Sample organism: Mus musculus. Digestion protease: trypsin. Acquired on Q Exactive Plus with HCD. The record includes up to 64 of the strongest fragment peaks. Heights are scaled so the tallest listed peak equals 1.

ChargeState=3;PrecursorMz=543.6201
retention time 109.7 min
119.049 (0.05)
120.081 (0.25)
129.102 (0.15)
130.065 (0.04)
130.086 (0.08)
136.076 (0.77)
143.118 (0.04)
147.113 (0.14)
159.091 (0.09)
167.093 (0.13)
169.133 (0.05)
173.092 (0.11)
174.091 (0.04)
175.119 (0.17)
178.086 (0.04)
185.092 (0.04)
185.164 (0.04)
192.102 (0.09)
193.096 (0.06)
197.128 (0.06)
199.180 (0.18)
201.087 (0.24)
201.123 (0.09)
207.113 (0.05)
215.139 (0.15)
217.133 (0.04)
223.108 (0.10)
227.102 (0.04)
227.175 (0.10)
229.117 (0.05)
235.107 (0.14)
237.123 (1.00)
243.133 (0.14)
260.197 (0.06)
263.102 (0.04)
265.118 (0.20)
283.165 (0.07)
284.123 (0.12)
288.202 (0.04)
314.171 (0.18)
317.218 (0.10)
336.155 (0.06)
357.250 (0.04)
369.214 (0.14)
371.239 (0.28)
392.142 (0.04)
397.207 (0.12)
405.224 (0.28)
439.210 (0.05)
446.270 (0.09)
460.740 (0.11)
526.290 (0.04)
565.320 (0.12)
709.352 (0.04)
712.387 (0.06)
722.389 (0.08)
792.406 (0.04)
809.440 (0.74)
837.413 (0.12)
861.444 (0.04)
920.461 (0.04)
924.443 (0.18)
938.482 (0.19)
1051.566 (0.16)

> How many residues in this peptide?
Number of residues: 13.

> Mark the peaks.
120.08 imm. F, 136.08 imm. Y, 169.13 int. PV-CO, 173.09 int. AE-CO, 175.12 y1, 197.13 int. PV, 199.18 int. IL-CO, 201.09 int. AE, 207.11 int. YA-CO, 215.14 int. EI-CO, 227.10 int. EP, 227.18 int. IL, 235.11 int. YA, 237.12 a2, 243.13 int. EI, 265.12 b2, 283.17 y4^2, 314.17 int. AEI, 336.16 b3, 371.24 y3, 405.22 y6^2, 439.21 int. PFH(cam), 460.74 y7-H2O^2, 526.29 y8^2, 565.32 y4, 712.39 y5, 792.41 y6-NH3, 809.44 y6, 938.48 y7, 1051.57 y8

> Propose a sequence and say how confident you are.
{"TYAEILEPFH(cam)PVR": "high"}

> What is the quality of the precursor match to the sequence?
From the calculated m/z, 543.6192, an error of +1.6 ppm follows.

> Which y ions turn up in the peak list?
y1, y3, y4, y5, y6, y7 and y8.

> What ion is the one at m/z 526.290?
m/z 526.290 is labelled y8^2, which refers to the last 8 residues (LEPFHPVR), charge 2+.